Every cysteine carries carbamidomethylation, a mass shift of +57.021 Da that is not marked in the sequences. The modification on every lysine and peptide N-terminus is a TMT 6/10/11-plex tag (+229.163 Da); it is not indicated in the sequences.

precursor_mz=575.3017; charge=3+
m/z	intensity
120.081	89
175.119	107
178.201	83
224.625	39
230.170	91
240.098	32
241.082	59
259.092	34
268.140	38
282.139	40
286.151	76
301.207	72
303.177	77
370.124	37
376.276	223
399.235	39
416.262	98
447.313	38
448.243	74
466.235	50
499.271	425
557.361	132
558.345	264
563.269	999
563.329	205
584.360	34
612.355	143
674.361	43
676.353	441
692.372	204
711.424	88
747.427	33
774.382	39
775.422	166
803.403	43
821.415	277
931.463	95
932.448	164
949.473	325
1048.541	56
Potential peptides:
* AM[Oxidation]DLVQEEFLQR: 99%
PTMs: oxidation on M2; Chemical formula: C72[13C]4H123N18[15N]O24S; Precursor mass error: +1.1 ppm; Explained intensity: 82%; From protein: MYG1 exonuclease (Myg1, Q9JK81); Position in protein: 219-230; Species: Mus musculus; Residues the ladder does not order: none
Matched peaks:
120.081	89	F immonium
175.119	107	y(1)
178.201	83	unknown
224.625	39	unknown
230.170	91	intact tag
240.098	32	unknown
241.082	59	int EE-18
259.092	34	int EE
268.140	38	unknown
282.139	40	unknown
286.151	76	y(2)-17
301.207	72	b(1)
303.177	77	y(2)
370.124	37	unknown
376.276	223	unknown
399.235	39	y(3)-17
416.262	98	y(3)
447.313	38	unknown
448.243	74	b(2)
466.235	50	y(7)-18^2
499.271	425	b(3)-64
557.361	132	unknown
558.345	264	unknown
563.269	999	b(3)
563.329	205	y(4)
584.360	34	unknown
612.355	143	b(4)-64
674.361	43	y(5)-18
676.353	441	b(4)
692.372	204	y(5)
711.424	88	b(5)-64
747.427	33	a(5)
774.382	39	unknown
775.422	166	b(5)
803.403	43	y(6)-18
821.415	277	y(6)
931.463	95	y(7)-18
932.448	164	y(7)-17
949.473	325	y(7)
1048.541	56	y(8)

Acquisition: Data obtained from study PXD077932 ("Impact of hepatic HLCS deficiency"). Sample species: Mus musculus. Sample conditions: run type: fraction series; material: liver; genotype: Hlcs floxed; time: 24 h fasted; tmt mix: eGFP-injected control and iCre-injected Hlcs liver knockout; fraction: 19. Proteins were cut into peptides with trypsin. Fragmentation by HCD; spectra measured on Orbitrap Fusion Lumos.